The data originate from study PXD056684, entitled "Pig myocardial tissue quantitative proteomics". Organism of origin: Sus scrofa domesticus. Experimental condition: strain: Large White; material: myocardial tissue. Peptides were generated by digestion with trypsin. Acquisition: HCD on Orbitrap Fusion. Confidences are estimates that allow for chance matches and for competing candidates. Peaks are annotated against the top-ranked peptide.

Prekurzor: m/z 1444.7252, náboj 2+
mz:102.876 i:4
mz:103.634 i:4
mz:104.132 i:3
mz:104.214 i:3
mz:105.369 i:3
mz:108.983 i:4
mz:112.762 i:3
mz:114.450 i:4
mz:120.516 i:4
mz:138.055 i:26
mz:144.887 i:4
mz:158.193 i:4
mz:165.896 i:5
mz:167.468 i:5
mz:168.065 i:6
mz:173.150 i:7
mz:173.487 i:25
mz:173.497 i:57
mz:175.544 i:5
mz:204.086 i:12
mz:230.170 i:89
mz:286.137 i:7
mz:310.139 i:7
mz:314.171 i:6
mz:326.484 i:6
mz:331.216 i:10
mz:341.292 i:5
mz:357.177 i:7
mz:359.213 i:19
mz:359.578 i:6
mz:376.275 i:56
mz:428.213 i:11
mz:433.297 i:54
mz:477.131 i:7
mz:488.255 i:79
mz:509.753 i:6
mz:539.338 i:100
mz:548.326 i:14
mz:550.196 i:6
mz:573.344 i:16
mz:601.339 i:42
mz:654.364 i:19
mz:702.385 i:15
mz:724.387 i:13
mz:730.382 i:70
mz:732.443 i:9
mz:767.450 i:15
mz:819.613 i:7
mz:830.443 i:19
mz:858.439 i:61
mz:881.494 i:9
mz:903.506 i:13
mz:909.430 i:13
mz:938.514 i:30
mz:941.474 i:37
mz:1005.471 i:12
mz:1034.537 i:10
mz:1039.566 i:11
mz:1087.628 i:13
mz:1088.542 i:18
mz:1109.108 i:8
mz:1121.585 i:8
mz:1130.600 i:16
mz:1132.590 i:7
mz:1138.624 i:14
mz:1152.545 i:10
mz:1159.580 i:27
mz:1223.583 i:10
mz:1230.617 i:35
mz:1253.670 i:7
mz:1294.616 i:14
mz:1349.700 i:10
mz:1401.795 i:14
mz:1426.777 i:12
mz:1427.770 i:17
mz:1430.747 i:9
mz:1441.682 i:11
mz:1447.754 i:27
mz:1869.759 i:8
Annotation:
m/z 376.275: y(1) +K(+229.16)
m/z 539.338: y(2) +Y
m/z 654.364: y(3) +D
m/z 767.450: y(4) +L
m/z 881.494: y(5) +N
m/z 938.514: y(6) +G
m/z 1039.566: y(7) +T
m/z 1138.624: y(8) +V
m/z 1447.754: y(11) +PPD
m/z 724.387: y(11)²⁺
m/z 359.213: b(1) +(+229.16)-E
m/z 488.255: b(2) +E
m/z 601.339: b(3) +I
m/z 730.382: b(4) +E
m/z 858.439: b(5) +Q
m/z 1005.471: b(6) +M(+15.99)
m/z 1152.545: b(7) +F
m/z 1223.583: b(8) +A
m/z 1294.616: b(9) +A
m/z 1441.682: b(10) +F
m/z 1430.747: y(11)-NH3
m/z 941.474: b(6)-CH4SO
m/z 1088.542: b(7)-CH4SO
m/z 1159.580: b(8)-CH4SO
m/z 1230.617: b(9)-CH4SO
m/z 331.216: a(1)
m/z 573.344: a(3)
m/z 702.385: a(4)
m/z 830.443: a(5)
m/z 310.139: PPD internal
m/z 230.170: intact tag
First choice: (+229.16)-EEIEQM(+15.99)FAAFPPDVTGNLDYK(+229.16)
Match probability: 99%
Elemental formula: C125[13C]8H200N26[15N]2O41S
Calculated monoisotopic mass: 2887.4356 Da
Mass error: +0.1 ppm
Explained intensity: 65%